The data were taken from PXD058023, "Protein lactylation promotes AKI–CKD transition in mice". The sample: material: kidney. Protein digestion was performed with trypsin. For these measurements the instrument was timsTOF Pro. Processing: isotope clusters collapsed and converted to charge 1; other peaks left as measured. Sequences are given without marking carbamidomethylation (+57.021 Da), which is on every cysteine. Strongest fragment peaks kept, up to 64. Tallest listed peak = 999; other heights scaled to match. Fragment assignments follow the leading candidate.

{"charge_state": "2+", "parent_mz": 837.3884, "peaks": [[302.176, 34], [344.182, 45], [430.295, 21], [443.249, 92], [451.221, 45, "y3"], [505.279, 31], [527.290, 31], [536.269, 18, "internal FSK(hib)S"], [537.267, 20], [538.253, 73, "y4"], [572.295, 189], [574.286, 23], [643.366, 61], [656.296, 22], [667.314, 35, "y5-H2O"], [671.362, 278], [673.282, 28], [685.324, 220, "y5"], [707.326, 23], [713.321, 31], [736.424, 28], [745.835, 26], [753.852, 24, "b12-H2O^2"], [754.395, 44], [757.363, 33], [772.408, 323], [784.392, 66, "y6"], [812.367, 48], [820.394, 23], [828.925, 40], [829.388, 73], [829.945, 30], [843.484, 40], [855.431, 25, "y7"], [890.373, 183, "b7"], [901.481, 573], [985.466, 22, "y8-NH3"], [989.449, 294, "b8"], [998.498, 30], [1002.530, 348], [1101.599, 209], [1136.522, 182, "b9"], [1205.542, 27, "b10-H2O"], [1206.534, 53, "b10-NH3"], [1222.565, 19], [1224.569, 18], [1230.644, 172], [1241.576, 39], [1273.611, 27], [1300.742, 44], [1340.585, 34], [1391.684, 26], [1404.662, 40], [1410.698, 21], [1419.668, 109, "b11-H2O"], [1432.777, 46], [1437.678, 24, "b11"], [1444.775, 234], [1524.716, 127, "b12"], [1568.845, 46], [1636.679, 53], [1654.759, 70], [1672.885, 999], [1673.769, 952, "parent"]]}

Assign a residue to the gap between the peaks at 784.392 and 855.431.
Subtraction gives 71.039, which matches the residue mass of alanine (A) (71.037).

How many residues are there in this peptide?
Residue count: 13.

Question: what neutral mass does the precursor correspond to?
1672.762 Da = 2 × (m/z − 1.00728).

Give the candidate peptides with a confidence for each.
YQHQDFAVFSK(hib)SM
Estimated confidence: 90%
Next best: n/a

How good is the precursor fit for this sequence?
The calculated m/z comes out at 837.3850, for an error of +4.0 ppm.

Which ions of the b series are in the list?
b7, b8, b9, b11 and b12.